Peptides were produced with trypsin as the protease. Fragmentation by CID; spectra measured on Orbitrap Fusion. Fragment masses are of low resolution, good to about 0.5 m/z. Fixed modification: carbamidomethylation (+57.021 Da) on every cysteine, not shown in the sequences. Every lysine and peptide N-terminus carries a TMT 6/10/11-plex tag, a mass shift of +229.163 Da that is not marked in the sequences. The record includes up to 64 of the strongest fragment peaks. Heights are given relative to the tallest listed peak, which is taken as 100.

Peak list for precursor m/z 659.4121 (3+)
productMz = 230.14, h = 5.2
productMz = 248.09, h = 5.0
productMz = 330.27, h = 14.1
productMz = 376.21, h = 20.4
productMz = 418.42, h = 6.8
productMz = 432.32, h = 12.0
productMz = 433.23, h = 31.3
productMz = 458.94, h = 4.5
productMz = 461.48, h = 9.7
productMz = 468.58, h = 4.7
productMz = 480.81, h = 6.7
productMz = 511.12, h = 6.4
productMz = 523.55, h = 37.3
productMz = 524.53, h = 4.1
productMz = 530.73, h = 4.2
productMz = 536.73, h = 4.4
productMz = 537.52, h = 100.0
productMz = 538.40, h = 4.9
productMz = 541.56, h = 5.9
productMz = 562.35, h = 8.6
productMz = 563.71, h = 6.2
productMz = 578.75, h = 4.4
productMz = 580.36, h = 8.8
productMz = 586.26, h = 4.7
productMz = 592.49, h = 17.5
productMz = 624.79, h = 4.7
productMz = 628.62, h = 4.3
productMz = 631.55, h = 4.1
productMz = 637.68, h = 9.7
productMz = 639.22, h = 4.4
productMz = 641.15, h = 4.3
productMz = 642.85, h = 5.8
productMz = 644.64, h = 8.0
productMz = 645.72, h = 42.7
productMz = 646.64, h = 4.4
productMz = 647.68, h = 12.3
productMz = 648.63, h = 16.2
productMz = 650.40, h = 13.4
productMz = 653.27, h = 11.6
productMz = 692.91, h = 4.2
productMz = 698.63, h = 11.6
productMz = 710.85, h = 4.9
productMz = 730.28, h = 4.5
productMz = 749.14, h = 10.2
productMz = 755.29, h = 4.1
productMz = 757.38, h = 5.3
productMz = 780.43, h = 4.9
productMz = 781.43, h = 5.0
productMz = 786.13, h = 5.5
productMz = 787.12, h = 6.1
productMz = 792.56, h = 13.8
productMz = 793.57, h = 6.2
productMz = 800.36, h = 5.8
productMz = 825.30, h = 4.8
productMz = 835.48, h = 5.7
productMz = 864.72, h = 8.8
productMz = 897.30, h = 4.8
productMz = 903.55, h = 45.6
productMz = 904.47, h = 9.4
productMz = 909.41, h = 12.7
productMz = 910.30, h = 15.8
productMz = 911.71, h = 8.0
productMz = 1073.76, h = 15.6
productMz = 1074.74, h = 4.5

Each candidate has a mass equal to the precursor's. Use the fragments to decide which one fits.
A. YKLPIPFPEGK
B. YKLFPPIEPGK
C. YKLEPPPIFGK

Select A (YKLPIPFPEGK). Matched b and y ions: 11 for A, 6 for B and 7 for C.

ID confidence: 0.99
What each peak is: y1 376.21, y2 433.23, y3 562.35, y4++ 330.27, y6 903.55, b3++ 432.32, b4++ 480.81, b5 1073.76, b5++ 537.52, b7-H2O++ 650.40, y6 13C 904.47, b5 13C 1074.74